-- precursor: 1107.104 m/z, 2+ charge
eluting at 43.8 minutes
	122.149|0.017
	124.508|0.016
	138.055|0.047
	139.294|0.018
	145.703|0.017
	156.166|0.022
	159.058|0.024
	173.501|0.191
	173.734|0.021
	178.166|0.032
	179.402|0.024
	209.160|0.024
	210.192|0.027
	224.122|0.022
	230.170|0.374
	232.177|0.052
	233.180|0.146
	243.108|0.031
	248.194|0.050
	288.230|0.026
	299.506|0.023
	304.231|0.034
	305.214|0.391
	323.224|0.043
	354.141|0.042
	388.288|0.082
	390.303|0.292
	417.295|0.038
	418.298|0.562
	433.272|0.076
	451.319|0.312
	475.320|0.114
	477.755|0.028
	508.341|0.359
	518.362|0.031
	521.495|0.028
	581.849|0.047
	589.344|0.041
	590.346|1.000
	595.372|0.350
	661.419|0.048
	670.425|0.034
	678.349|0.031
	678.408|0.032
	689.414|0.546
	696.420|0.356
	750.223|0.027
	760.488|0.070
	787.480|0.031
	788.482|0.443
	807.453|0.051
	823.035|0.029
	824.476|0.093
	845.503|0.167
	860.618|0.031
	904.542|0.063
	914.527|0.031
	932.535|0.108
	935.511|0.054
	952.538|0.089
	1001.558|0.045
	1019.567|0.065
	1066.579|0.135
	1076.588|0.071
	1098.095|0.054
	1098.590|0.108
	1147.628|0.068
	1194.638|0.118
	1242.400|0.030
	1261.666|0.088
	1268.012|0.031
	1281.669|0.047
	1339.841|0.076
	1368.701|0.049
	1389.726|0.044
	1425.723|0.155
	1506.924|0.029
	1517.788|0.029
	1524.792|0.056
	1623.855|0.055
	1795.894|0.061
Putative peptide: (+304.21)-IGDVVGSSGANQQTSGK(+304.21)
Confidence: almost certain, 99%
Mods: a TMTpro tag on the N-terminus and a TMTpro tag on K17
Formula: C80[13C]14H159N23[15N]4O33
Intensity explained: 77%
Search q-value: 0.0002
Source protein: Phospholipase A-2-activating protein (Plaa, P54319)
Residues: 377-393
Neutral mass: 2212.193 Da
Peaks accounted for:
y(1)	451.319
y(2)	508.341
y(3)	595.372
y(4)	696.420
y(5)	824.476
y(6)	952.538
y(7)	1066.579
y(9)	1194.638
y(10)	1281.669
y(11)	1368.701
y(12)	1425.723
y(13)	1524.792
y(14)	1623.855
y(16)	1795.894
b(1)	418.298
b(2)	475.320
b(3)	590.346
b(4)	689.414
b(5)	788.482
b(6)	845.503
b(7)	932.535
b(8)	1019.567
b(9)	1076.588
b(10)	1147.628
b(11)	1261.666
b(12)	1389.726
b(13)	1517.788
y(4)-H2O	678.408
y(5)-NH3	807.453
y(6)-NH3	935.511
b(7)-H2O	914.527
b(8)-H2O	1001.558
a(1)	390.303
a(4)	661.419
a(5)	760.488
a(7)	904.542
parent-H2O(2+)	1098.095
parent-NH3(2+)	1098.590
int. NQ	243.108
whole tag	305.214

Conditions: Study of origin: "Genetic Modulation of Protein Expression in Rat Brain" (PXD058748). The sample was taken from Rattus norvegicus. Experimental condition: material: whole brain. Enzyme: trypsin. Instrument: Orbitrap Fusion; fragmentation: HCD.